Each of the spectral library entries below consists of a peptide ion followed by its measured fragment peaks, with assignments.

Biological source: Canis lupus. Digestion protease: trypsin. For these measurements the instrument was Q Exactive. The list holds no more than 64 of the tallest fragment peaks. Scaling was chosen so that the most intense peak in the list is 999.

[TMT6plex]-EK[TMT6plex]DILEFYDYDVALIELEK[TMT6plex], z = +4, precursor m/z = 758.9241
101.071 [51]
102.055 [60] [Imm-E]
110.071 [82]
120.081 [304] [Imm-F]
136.076 [749] [Imm-Y]
159.092 [106]
169.133 [103]
197.129 [121]
199.181 [79] [int. IL-CO]
209.092 [58]
215.139 [98] [int. LE-CO]
227.176 [65] [int. IL]
230.170 [325] [tag ion]
242.114 [44]
243.134 [105] [int. LE]
251.102 [46] [int. YD-CO]
279.098 [149] [int. YD]
294.181 [44]
299.062 [42]
322.176 [57]
339.204 [76]
355.197 [118]
376.276 [647] [y(1)+]
394.124 [54] [int. DYD]
416.252 [142] [b(3)++]
452.287 [59]
468.282 [54]
475.761 [58]
505.318 [494] [y(2)+]
523.344 [47]
524.813 [59]
529.335 [107] [b(5)++]
539.340 [119]
593.859 [404] [b(6)++]
610.376 [82]
611.333 [62]
618.402 [370] [y(3)+]
653.391 [48]
657.375 [101]
667.393 [412] [b(7)++]
729.432 [59] [y(4)-H2O+]
739.418 [62]
747.445 [418] [y(4)+]
748.925 [159] [b(8)++]
778.914 [43]
779.422 [74]
795.449 [43]
806.439 [514] [b(9)++]
831.488 [43]
837.432 [102]
852.499 [86]
853.503 [98]
860.531 [168] [y(5)+]
866.487 [54]
887.969 [75] [b(10)++]
936.484 [47] [b(11)-H2O++]
944.973 [52]
945.483 [999] [b(11)++]
950.525 [105]
981.019 [43]
995.018 [177] [b(12)++]
1030.537 [272] [b(13)++]
1048.626 [262]
1063.605 [68]
How sure: very high, 99%

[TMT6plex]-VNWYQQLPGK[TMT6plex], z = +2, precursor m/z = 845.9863
101.071 [68] [Imm-Q]
110.071 [161]
120.081 [70]
133.043 [27]
136.076 [119] [Imm-Y]
157.133 [31]
159.092 [39] [Imm-W]
173.150 [31]
175.119 [61]
175.156 [104]
186.152 [29]
188.160 [73]
215.066 [26]
229.166 [36]
230.170 [999] [tag ion]
248.180 [78]
257.125 [47] [int. QQ]
273.135 [35] [int. NW-CO]
292.129 [41] [int. YQ]
301.130 [53] [int. NW]
301.244 [225] [a(1)+]
329.239 [292] [b(1)+]
343.253 [29]
374.223 [60]
376.276 [227] [y(1)+]
393.233 [32]
415.286 [37] [a(2)+]
420.188 [25] [int. YQQ]
433.296 [63] [y(2)+]
443.281 [305] [b(2)+]
464.193 [31] [int. NWY]
464.268 [37]
529.350 [29]
530.350 [973] [y(3)+]
536.310 [41]
541.801 [33]
601.366 [172] [a(3)+]
623.344 [49]
629.360 [203] [b(3)+]
643.433 [168] [y(4)+]
710.375 [32]
754.464 [46] [y(5)-NH3+]
764.433 [61] [a(4)+]
771.494 [70] [y(5)+]
792.425 [146] [b(4)+]
809.455 [26]
837.477 [119] [parent-NH3++]
865.848 [27]
882.526 [44] [y(6)-NH3+]
892.490 [38] [a(5)+]
899.551 [78] [y(6)+]
900.536 [30]
920.485 [140] [b(5)+]
937.509 [56]
1020.551 [71] [a(6)+]
1048.541 [276] [b(6)+]
1062.615 [72] [y(7)+]
1082.598 [86]
1133.629 [30] [a(7)+]
1161.625 [208] [b(7)+]
1248.698 [31] [y(8)+]
1362.739 [54] [y(9)+]
1533.835 [29]
1534.846 [142]
How sure: very high, 99%

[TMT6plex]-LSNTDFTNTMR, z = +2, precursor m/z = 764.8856
104.053 [52] [Imm-M]
110.071 [203]
112.087 [53] [Imm-R-NH3]
116.071 [55]
120.081 [220] [Imm-F]
136.076 [39]
158.093 [72] [y(1)-NH3+]
173.150 [77]
175.119 [422] [y(1)+]
175.157 [42]
186.153 [76]
188.160 [55]
216.098 [73] [int. NT]
229.167 [34]
230.170 [999] [tag ion]
248.181 [101]
289.133 [79] [y(2)-NH3+]
306.159 [56] [y(2)+]
315.259 [208] [a(1)+]
317.201 [48]
331.219 [58]
343.255 [210] [b(1)+]
359.213 [33]
376.277 [112]
407.207 [35] [y(3)+]
416.249 [56]
430.287 [89] [b(2)+]
473.330 [48]
504.223 [49] [y(4)-NH3+]
517.294 [39]
521.252 [35] [y(4)+]
531.300 [55]
544.329 [72] [b(3)+]
645.380 [42] [b(4)+]
681.365 [32]
682.364 [39]
731.913 [123]
742.875 [97]
743.375 [107] [b(5)-NH3+]
755.880 [60] [parent-H2O++]
756.376 [127] [parent-NH3++]
760.405 [387] [b(5)+]
769.365 [335] [y(6)+]
770.351 [91]
782.464 [32]
783.467 [34]
849.425 [37]
884.394 [36] [y(7)+]
907.470 [101] [b(6)+]
985.444 [34] [y(8)+]
990.505 [36] [b(7)-H2O+]
1008.526 [57] [b(7)+]
1099.490 [45] [y(9)+]
1122.564 [55] [b(8)+]
1186.516 [165] [y(10)+]
1223.601 [33] [b(9)+]
1299.602 [59]
1354.637 [35] [b(10)+]
1355.638 [37] [b(10)+ isotope]
1356.621 [47]
1369.740 [35]
1370.659 [67]
1371.640 [145]
1373.648 [282]
How sure: very high, 99%

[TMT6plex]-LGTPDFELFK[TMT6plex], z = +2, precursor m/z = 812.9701
101.071 [27]
110.071 [33]
120.081 [159] [Imm-F]
136.076 [157]
159.091 [48]
173.149 [39]
175.119 [36]
175.156 [97]
188.160 [77]
213.087 [59]
227.102 [52]
229.167 [40]
230.170 [999] [tag ion]
248.180 [31]
287.191 [73]
315.260 [177] [a(1)+]
343.254 [234] [b(1)+]
360.158 [30] [int. PDF]
367.228 [45]
372.281 [87] [a(2)+]
376.276 [341] [y(1)+]
400.275 [373] [b(2)+]
417.302 [35]
457.295 [68]
473.328 [232] [a(3)+]
489.197 [67] [int. PDFE]
500.339 [130]
501.323 [332] [b(3)+]
523.344 [188] [y(2)+]
527.335 [51]
528.334 [885]
530.350 [56]
570.382 [28]
585.358 [48]
602.285 [26] [int. PDFEL]
636.429 [134] [y(3)+]
670.425 [60]
684.425 [26]
686.419 [457]
713.405 [271] [b(5)+]
714.413 [914]
720.432 [39]
720.922 [26]
765.466 [52] [y(4)+]
785.488 [194]
790.961 [65]
803.968 [69] [parent-H2O++]
804.469 [76] [parent-H2O++ isotope]
860.469 [35] [b(6)+]
912.539 [171] [y(5)+]
961.523 [37] [a(7)+]
968.495 [29]
989.515 [122] [b(7)+]
1102.601 [63] [b(8)+]
1124.620 [267] [y(7)+]
1249.660 [44] [b(9)+]
1268.691 [25]
1282.679 [108] [y(9)+]
1395.780 [39]
1450.806 [36]
1451.780 [30]
1466.807 [51]
1467.817 [126]
1468.812 [220]
How sure: very high, 99%

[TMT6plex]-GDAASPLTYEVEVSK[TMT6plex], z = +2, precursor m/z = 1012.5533
110.071 [75]
112.087 [56]
133.043 [73]
136.076 [163] [Imm-Y]
138.055 [208]
168.065 [98]
173.150 [107]
175.119 [180]
176.160 [84]
186.153 [53]
188.159 [77]
204.087 [91]
230.171 [999] [tag ion]
248.181 [94]
287.193 [127] [b(1)+]
303.223 [128]
330.234 [54]
331.219 [288]
376.276 [274] [y(1)+]
402.219 [447] [b(2)+]
463.308 [335] [y(2)+]
466.287 [71]
473.257 [245] [b(3)+]
494.282 [208]
516.300 [116] [a(4)+]
544.293 [403] [b(4)+]
562.377 [252] [y(3)+]
603.330 [164] [a(5)+]
607.367 [111]
613.317 [63] [b(5)-H2O+]
631.326 [481] [b(5)+]
664.386 [62]
682.397 [61]
691.420 [192] [y(4)+]
779.415 [331]
790.491 [119] [y(5)+]
813.463 [54] [a(7)+]
841.465 [130] [b(7)+]
850.454 [116]
919.539 [79] [y(6)+]
942.514 [141] [b(8)+]
963.542 [70]
990.498 [63]
1002.992 [73]
1003.539 [114] [parent-H2O++]
1082.602 [99] [y(7)+]
1183.652 [97] [y(8)+]
1234.619 [142] [b(10)+]
1243.557 [353]
1333.686 [66] [b(11)+]
1359.582 [58]
1393.779 [220] [y(10)+]
1415.615 [93]
1417.590 [53]
1462.721 [96] [b(12)+]
1480.804 [73] [y(11)+]
1561.819 [78]
1622.856 [59]
1865.856 [75]
1866.951 [205]
1867.915 [151]
1868.943 [133]
1869.973 [106]
1870.925 [60]
How sure: very high, 99%